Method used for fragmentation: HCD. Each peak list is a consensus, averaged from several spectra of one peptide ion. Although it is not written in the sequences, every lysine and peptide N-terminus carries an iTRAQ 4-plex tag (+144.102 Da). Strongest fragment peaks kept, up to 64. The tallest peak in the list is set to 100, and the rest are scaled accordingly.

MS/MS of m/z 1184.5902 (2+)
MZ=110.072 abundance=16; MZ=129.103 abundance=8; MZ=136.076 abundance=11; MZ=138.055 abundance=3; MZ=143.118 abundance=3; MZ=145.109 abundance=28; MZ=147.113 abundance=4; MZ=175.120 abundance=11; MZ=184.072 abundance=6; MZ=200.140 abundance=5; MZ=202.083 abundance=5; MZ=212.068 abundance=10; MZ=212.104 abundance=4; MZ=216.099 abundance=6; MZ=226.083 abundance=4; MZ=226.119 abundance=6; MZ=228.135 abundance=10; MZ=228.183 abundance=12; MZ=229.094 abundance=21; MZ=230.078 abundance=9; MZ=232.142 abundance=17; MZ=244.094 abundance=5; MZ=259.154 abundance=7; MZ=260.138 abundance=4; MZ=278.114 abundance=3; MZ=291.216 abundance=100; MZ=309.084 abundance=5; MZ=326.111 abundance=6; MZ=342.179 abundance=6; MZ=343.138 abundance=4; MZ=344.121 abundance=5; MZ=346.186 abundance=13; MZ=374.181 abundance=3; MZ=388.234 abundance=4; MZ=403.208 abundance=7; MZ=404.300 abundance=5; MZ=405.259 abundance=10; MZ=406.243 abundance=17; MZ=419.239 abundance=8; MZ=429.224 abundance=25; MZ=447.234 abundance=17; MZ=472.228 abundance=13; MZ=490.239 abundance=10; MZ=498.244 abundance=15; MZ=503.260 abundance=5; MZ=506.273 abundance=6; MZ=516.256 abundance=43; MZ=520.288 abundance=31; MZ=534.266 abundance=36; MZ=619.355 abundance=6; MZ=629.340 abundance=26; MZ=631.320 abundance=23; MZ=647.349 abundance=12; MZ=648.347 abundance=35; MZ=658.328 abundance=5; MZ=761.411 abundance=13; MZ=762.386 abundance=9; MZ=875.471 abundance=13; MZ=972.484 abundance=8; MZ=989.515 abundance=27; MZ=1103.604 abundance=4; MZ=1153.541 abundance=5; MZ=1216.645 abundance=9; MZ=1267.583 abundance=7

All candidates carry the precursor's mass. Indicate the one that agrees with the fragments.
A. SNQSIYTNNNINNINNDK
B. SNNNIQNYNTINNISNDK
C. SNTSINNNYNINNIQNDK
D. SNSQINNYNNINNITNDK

C, that is, SNTSINNNYNINNIQNDK. Matched b and y ions stand at 5 for A, 5 for B, 11 for C and 5 for D.

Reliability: confident
Annotated peaks: immonium Y (136.076); whole tag (145.109); internal-IN-CO (200.140); internal-ND-CO (202.083); internal-NT (216.099); internal-IN (228.135); internal-NN (229.094); internal-ND (230.078); b1 (232.142); internal-NY (278.114); y1 (291.216); internal-INN (342.179); internal-NNN (343.138); b2 (346.186); y2-H2O (388.234); y2 (406.243); a3 (419.239); b3-H2O (429.224); b3 (447.234); y3-NH3 (503.260); a4 (506.273); b4-H2O (516.256); y3 (520.288); b4 (534.266); a5 (619.355); b5-H2O (629.340); y4-NH3 (631.320); b5 (647.349); y4 (648.347); y6 (875.471); y9 (1216.645)